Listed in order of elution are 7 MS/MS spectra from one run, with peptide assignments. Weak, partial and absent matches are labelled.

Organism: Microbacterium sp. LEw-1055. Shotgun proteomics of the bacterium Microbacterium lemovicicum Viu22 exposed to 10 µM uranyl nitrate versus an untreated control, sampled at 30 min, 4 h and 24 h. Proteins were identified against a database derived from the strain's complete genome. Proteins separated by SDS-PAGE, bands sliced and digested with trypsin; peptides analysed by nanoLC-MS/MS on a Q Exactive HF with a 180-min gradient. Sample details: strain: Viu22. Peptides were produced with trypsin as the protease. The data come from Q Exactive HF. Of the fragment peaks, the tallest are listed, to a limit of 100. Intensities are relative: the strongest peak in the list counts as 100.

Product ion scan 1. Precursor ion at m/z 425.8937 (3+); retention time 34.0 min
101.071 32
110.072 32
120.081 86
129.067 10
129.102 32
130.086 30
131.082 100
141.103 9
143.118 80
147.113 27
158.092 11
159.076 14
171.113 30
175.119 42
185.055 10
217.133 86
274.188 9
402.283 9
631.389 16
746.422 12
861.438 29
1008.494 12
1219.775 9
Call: VAPFDDTQVRK
ID confidence: firm, 99%
Chemical formula: C56H90N16O18
Backbone bonds with an ion: 6 of 10
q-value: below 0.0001
Fragment annotation:
ion	m/z
y1	147.11
y3	402.28
y5	631.39
y6	746.42
y7	861.44
b2	171.11
y1-18	129.10
y1-17	130.09
a2	143.12
Q immonium	101.07
F immonium	120.08

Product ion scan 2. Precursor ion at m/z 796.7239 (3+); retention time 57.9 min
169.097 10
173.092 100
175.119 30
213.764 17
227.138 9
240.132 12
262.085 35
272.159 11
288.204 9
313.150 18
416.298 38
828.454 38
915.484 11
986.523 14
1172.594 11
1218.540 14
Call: TAVSAIGAADEETADASPEADLRK
ID confidence: good, 90%
Chemical formula: C98H162N28O41
Backbone bonds with an ion: 7 of 23
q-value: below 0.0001
Fragment annotation:
ion	m/z
y3	416.30
y7	828.45
y8	915.48
y9	986.52
y11	1172.59
b2	173.09
b3	272.16

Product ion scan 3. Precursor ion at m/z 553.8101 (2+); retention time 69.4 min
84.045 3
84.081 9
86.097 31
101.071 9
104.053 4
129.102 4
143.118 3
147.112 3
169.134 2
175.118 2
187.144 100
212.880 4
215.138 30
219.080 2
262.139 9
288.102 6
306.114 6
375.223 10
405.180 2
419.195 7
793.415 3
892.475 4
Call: TLVSSMIIDK
ID confidence: firm, 99%
Chemical formula: C48H87N11O16S
Backbone bonds with an ion: 5 of 9
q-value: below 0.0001
Fragment annotation:
ion	m/z
y1	147.11
y2	262.14
y3	375.22
y7	793.42
y8	892.48
b2	215.14
y1-18	129.10
a2	187.14
internal-SM	219.08
internal-SSM-18	288.10
internal-SSM	306.11
internal-VSSM	405.18
internal-SSMI	419.20
K-17 immonium	84.08
L/I immonium	86.10
M immonium	104.05

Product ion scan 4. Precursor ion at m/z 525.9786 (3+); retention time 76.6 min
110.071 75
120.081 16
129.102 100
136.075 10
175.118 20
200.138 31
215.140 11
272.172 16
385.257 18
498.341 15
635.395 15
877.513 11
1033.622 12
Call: VSDKLGVIEHLLPR
ID confidence: firm, 99%
Chemical formula: C71H122N20O20
Backbone bonds with an ion: 7 of 13
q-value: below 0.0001
From protein: Phosphoglycerate kinase (pgk, A0A2T7WLM4)
Fragment annotation:
ion	m/z
y1	175.12
y2	272.17
y3	385.26
y4	498.34
y5	635.40
y7	877.51
y9	1033.62
H immonium	110.07

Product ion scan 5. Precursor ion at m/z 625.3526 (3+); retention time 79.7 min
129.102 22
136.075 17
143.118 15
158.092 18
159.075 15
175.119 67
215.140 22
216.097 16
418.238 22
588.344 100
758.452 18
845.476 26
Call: LTGTSALVTGGASGLGLATAR
ID confidence: good, 90%
Chemical formula: C79H140N24O28
Backbone bonds with an ion: 6 of 20
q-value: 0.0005
Fragment annotation:
ion	m/z
y1	175.12
y4	418.24
y6	588.34
y8	758.45
y9	845.48
b2	215.14
y1-17	158.09
internal-TG	159.08
internal-TGG	216.10

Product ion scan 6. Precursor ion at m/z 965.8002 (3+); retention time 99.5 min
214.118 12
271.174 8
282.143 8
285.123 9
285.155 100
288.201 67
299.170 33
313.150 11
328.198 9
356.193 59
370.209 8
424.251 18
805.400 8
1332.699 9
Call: AVNALEEDYTQLTDEELRSETAELR
ID confidence: tentative, 60%
Fragment annotation:
ion	m/z
y2	288.20
y7	805.40
y11	1332.70
b3	285.16
b4	356.19
y2-17	271.17
a4	328.20
internal-VN	214.12
internal-NAL	299.17

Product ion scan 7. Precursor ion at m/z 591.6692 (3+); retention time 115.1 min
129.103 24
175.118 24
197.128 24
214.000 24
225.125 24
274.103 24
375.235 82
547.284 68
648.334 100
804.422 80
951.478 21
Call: IAGPSALVIFGVTGDLSR
ID confidence: good, 90%
Chemical formula: C80H133N21O24
Backbone bonds with an ion: 6 of 17
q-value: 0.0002
Fragment annotation:
ion	m/z
y1	175.12
y3	375.24
y5	547.28
y6	648.33
y8	804.42
y9	951.48
internal-TGD	274.10